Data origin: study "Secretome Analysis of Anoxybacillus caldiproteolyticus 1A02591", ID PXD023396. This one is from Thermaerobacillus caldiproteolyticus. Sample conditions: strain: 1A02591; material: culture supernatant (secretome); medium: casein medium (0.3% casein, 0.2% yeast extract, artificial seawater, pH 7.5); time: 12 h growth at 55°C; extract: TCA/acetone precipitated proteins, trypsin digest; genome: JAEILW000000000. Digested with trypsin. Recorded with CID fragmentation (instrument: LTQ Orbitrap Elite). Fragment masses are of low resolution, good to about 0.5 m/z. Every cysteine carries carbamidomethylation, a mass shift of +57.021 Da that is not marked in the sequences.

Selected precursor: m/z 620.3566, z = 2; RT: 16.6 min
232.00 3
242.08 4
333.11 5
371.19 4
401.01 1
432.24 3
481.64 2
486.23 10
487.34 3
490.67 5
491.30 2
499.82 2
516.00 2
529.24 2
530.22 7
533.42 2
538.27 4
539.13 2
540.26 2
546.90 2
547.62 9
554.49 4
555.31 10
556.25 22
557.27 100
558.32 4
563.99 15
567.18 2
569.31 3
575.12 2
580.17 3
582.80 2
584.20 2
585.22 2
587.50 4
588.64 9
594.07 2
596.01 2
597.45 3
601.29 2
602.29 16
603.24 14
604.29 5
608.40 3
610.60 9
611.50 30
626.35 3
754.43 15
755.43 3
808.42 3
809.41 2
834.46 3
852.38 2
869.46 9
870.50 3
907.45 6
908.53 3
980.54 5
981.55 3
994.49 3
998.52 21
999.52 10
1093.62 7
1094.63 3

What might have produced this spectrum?
IKEDKGHVSVK (confident)

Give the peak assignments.
242.08 = b2; 333.11 = y3; 371.19 = b3; 432.24 = y4; 486.23 = b4; 487.34 = b4 isotope; 499.82 = y9^2+; 547.62 = b10^2+; 563.99 = y10^2+; 569.31 = y5; 608.40 = y6-18; 611.50 = parent-18^2+; 626.35 = y6; 754.43 = y7; 755.43 = y7 isotope; 808.42 = b7; 809.41 = b7 isotope; 852.38 = y8-17; 869.46 = y8; 870.50 = y8 isotope; 907.45 = b8; 908.53 = b8 isotope; 980.54 = y9-18; 994.49 = b9; 998.52 = y9; 999.52 = y9 isotope; 1093.62 = b10; 1094.63 = b10 isotope